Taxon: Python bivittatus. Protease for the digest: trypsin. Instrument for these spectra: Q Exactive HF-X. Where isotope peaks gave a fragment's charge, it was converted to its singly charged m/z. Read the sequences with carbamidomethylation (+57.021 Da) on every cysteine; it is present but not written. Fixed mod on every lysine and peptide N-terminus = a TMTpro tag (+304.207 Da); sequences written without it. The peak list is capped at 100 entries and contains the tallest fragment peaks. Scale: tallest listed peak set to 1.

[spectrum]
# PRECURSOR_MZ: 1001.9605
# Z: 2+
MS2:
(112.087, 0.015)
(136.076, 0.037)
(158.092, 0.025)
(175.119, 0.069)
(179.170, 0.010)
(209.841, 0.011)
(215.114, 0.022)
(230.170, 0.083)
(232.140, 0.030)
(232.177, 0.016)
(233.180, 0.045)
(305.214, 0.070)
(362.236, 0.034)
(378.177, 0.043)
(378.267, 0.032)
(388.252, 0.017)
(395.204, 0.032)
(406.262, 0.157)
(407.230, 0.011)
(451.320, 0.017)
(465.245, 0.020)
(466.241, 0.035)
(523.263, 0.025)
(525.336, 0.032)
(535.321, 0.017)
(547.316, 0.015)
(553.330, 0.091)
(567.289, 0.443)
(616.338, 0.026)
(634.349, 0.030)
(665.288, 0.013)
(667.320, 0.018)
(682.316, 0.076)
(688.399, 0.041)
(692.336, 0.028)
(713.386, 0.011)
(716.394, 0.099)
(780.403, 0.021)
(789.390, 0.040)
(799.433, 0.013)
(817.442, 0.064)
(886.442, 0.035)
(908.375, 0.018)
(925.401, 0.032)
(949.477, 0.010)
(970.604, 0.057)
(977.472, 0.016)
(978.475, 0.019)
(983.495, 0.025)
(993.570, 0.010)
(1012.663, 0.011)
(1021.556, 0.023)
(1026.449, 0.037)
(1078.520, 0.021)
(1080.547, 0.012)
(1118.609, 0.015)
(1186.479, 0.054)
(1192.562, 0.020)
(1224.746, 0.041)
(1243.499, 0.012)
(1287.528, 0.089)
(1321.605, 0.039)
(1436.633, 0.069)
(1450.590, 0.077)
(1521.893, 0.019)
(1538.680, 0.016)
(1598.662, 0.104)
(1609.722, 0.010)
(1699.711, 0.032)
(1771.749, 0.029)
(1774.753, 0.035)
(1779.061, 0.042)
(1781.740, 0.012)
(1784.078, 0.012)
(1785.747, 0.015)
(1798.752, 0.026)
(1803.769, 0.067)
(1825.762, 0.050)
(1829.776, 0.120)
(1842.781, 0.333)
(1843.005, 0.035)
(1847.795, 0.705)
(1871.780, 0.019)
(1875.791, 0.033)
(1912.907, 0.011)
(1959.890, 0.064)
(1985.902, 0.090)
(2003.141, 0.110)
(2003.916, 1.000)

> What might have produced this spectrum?
  TFYTCTNEDTAYGR (prob. 99%)

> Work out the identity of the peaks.
imm(R-NH3) at 112.09, imm(Y) at 136.08, y1-NH3 at 158.09, y1 at 175.12, y2-NH3 at 215.11, y2 at 232.14, whole tag at 305.21, y3-NH3 at 378.18, a1 at 378.27, y3 at 395.20, b1 at 406.26, y4 at 466.24, a2 at 525.34, b2-H2O at 535.32, b2 at 553.33, y5 at 567.29, y6-NH3 at 665.29, y6 at 682.32, a3 at 688.40, b3 at 716.39, b4-H2O at 799.43, b4 at 817.44, y8-NH3 at 908.38, y8 at 925.40, a5 at 949.48, b5 at 977.47, b5 isotope at 978.48, y9 at 1026.45, b6 at 1078.52, y10 at 1186.48, b7 at 1192.56, y11 at 1287.53, b8 at 1321.61, b9 at 1436.63, y12 at 1450.59

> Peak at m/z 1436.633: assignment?
m/z: 1436.633 | Ion: b9 | Description: the first 9 residues (TFYTCTNED), charge 1+

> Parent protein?
Uncharacterized protein LOC103062755 (LOC103062755, A0A9F5JFA1), residues 403 to 416.

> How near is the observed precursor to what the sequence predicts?
The theoretical m/z is 1001.9604, which gives an error of +0.1 ppm.

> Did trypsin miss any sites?
None present.